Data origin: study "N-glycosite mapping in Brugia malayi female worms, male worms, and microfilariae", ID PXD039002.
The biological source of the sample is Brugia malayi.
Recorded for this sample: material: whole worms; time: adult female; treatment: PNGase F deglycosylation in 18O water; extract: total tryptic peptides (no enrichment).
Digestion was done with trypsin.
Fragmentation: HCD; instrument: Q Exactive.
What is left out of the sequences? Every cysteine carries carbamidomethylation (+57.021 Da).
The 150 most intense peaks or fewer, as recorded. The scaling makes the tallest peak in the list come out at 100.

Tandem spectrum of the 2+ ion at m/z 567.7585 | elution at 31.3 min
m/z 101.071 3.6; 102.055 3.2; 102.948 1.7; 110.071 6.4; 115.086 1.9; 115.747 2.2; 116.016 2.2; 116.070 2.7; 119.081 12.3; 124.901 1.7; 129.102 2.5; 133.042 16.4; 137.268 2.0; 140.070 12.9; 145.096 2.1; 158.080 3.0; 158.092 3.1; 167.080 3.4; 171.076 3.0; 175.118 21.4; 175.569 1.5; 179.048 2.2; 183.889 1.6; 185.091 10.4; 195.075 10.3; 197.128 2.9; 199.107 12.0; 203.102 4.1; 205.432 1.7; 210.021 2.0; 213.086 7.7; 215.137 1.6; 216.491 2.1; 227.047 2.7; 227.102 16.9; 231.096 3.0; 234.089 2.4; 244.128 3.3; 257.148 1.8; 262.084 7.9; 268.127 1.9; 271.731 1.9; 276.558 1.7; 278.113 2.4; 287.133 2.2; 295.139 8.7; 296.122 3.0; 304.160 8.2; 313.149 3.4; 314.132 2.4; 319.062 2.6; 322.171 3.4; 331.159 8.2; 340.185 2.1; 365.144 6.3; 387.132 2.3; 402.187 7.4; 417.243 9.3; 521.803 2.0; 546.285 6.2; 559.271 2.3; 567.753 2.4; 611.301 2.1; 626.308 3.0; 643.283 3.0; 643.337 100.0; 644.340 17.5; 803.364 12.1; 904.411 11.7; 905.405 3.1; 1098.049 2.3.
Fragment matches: 643.34 [y(5)], 175.12 [y(1)], 644.34 [y(5)+i], 227.10 [int PE], 133.04 [immonium C(cam)], 803.36 [y(6)], 199.11 [int PE-CO], 904.41 [y(7)], 417.24 [y(3)], 304.16 [y(2)], 262.08 [int TC], 213.09 [b(2)-H2O], 402.19 [y(6)^2], 546.29 [y(4)], 203.10 [a(2)], 322.17 [y(5)^2], 102.06 [a(1)], 158.09 [y(1)-NH3], 231.10 [b(2)], 626.31 [y(5)-NH3], 567.75 [precursor^2], 314.13 [b(3)-H2O], 234.09 [int TC-CO], 387.13 [int CPE], 287.13 [y(2)-NH3], 340.19 [int PEI]
Proposed sequence: ETTCPEIER 0.99
Modified residues: only the fixed ones; Molecular formula: C45H75N13O19S; Error: +0.1 ppm; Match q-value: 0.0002